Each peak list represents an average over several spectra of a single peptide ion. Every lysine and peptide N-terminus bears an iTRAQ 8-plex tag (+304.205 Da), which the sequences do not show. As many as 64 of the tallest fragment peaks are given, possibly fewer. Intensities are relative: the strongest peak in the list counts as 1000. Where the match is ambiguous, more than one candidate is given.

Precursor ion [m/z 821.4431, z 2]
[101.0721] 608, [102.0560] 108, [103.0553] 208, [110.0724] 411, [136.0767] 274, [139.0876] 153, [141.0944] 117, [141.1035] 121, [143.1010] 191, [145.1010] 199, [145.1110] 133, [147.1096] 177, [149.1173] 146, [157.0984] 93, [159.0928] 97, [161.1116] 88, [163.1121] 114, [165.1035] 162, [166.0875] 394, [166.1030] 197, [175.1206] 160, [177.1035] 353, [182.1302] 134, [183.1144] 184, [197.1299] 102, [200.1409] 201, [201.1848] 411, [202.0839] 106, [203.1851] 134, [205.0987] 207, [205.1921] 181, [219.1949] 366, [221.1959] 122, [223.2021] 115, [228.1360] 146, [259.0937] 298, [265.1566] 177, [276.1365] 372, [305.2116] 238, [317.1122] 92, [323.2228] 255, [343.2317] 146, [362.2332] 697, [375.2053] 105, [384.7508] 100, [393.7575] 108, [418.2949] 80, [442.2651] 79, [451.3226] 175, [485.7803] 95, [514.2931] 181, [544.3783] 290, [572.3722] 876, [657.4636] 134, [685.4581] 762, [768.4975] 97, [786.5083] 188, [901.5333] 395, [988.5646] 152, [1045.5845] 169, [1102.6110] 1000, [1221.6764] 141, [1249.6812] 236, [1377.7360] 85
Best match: GPILTDSGGFQVF (0.99)
Mods: only the fixed ones | Chemical formula: C69[13C]7H116N17[15N]O22 | Matched intensity: 47% | Bond coverage: 11 of 12 | From protein: Queuine tRNA-ribosyltransferase (tgt, P0A847) | Protein's organism: Escherichia coli | Order taken from the database: P2-I3
Peaks accounted for:
ion	m/z
y1+ +F	166.0875
y2+ +V	265.1566
b1+ +G	362.2332
b3+ +PI	572.3722
b4+ +L	685.4581
b5+ +T	786.5083
b6+ +D	901.5333
b7+ +S	988.5646
b8+ +G	1045.5845
b9+ +G	1102.6110
b10+ +F	1249.6812
b11+ +Q	1377.7360
y3-H2O+	375.2053
b5-H2O+	768.4975
a3+	544.3783
a4+	657.4636
a10+	1221.6764
int. SGG	202.0839
int. DSGG	317.1122
Imm-Q	101.0721
whole tag	305.2116

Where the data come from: Derived from Escherichia coli. The technique used to fragment the peptides was HCD.